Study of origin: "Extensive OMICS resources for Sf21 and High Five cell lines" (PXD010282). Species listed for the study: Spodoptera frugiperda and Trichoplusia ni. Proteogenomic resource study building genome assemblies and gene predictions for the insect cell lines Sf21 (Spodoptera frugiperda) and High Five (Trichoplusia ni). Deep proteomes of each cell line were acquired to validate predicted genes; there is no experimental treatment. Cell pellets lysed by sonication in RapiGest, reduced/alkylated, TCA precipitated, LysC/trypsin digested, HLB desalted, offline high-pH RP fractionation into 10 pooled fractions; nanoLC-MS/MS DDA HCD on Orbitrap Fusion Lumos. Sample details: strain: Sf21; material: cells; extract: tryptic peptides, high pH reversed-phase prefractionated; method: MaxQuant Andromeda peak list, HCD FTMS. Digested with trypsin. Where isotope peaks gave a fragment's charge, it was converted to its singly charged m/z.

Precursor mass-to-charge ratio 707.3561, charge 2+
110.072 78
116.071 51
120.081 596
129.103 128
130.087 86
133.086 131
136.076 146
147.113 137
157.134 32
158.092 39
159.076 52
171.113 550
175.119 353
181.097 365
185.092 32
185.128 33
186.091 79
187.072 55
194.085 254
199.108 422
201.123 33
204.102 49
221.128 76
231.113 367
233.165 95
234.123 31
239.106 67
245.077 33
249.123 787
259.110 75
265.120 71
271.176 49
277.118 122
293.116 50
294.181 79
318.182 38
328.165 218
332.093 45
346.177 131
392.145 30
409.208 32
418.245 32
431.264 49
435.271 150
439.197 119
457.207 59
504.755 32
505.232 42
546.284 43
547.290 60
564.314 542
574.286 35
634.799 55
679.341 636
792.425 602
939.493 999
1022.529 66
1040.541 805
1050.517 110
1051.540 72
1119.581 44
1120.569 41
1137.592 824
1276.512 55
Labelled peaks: 175.119 (y1) | 435.271 (y3) | 564.314 (y4) | 679.341 (y5) | 792.425 (y6) | 939.493 (y7) | 1040.541 (y8) | 1137.592 (y9) | 277.118 (b2) | 158.092 (y1-NH3) | 271.176 (y2-NH3) | 418.245 (y3-NH3) | 547.290 (y4-NH3) | 1022.529 (y8-H2O) | 1119.581 (y9-H2O) | 1120.569 (y9-NH3) | 259.110 (b2-H2O) | 457.207 (b4-H2O) | 249.123 (a2) | 346.177 (a3) | 171.113 (int. PT-CO) | 181.097 (int. PT-H2O) | 199.108 (int. PT) | 245.077 (int. DE) | 392.145 (int. DEF) | 505.232 (int. FIDE) | 574.286 (int. PTFID) | 120.081 (immonium F)
Shortlist:
#1 EFPTFIDEFIR [99%]
Elemental formula: C68H96N14O19
Calculated mass: 1412.6976 Da
Mass error: +0.0 ppm
Intensity explained: 73%
Specificity: one end was not made by the enzyme
Order not fixed by the main ion series: E1-F2, F9-I10